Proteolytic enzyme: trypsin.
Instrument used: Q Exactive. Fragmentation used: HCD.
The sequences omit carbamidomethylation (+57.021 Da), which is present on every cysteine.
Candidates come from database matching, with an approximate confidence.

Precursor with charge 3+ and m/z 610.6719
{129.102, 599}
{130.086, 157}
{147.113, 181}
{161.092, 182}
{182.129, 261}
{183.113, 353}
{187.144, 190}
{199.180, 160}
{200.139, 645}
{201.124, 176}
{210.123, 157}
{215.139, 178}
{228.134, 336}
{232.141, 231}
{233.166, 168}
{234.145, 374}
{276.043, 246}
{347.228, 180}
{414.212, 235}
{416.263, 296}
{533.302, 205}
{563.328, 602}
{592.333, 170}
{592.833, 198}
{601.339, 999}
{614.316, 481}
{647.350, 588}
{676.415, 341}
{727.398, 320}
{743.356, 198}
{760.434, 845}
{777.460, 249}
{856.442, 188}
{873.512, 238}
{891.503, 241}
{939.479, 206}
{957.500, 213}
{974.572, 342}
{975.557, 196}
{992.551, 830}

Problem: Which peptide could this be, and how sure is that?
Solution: LKGAEDIETLLNWLSK
Match confidence: 99%

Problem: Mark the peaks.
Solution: 147.113 y1 | 234.145 y2 | 347.228 y3 | 533.302 y4 | 647.350 y5 | 760.434 y6 | 873.512 y7 | 974.572 y8 | 614.316 b6 | 727.398 b7 | 856.442 b8 | 957.500 b9 | 592.333 b11^2 | 129.102 y1-H2O | 130.086 y1-NH3 | 939.479 b9-H2O | 414.212 int LNW | 592.833 b11^2 13C

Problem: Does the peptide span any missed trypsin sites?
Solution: Yes; the enzyme missed 1, after K2.